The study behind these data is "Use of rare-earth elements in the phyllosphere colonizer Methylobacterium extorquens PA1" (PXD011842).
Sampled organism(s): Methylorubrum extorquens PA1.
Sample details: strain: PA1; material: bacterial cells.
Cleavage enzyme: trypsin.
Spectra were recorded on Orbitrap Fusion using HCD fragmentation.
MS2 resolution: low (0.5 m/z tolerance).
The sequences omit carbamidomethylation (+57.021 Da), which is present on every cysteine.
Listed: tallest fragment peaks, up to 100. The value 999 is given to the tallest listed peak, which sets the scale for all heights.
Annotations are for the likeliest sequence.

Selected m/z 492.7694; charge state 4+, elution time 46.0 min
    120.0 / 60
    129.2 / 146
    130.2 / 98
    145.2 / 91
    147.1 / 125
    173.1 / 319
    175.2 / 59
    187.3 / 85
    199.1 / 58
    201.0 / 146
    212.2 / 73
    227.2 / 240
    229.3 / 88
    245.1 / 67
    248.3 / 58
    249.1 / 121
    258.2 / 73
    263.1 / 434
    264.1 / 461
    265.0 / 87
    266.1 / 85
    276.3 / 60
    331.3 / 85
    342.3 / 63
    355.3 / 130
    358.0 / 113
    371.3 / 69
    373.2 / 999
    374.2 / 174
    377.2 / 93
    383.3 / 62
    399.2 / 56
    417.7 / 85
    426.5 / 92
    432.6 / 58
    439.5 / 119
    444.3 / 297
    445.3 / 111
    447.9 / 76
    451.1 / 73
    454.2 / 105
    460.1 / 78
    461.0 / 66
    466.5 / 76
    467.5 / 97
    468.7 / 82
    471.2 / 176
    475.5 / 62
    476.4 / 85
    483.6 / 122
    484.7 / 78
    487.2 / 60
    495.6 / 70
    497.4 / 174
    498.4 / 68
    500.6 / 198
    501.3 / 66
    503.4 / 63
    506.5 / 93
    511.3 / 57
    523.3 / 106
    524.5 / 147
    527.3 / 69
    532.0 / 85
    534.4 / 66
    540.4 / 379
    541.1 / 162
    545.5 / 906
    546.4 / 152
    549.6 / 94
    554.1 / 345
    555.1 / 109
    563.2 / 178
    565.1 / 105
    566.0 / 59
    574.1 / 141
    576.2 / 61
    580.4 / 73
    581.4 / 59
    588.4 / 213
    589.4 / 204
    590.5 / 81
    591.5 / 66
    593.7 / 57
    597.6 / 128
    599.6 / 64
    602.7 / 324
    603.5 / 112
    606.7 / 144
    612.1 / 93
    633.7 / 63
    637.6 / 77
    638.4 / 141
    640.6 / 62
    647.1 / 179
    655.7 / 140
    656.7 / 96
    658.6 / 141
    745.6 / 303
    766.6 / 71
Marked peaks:
y1 +K	147.1
y2 +E	276.3
y3 +P	373.2
y4 +A	444.3
y5 +T	545.5
y6 +I	658.6
y7 +S	745.6
b8^2	506.5
y2-18	258.2
b2-17	249.1
b3-17	377.2
b4-18	523.3
b9-18^2	554.1
imm. F	120.0
y3+i	374.2
y4+i	445.3
y5+i	546.4
Best candidate: QHQFNKVELVSITAPEK
Match confidence: firm, 99%
Molecular formula: C88H142N24O27 | Monoisotopic mass: 1967.0476 Da | Precursor mass error: +0.4 ppm | Explained intensity: 30% | Cleavages seen: 8 of 16 | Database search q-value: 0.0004 | Source protein: Serine--tRNA ligase (serS, A9VY49) | Organism: Methylorubrum extorquens | Measured neutral mass: 1967.048 Da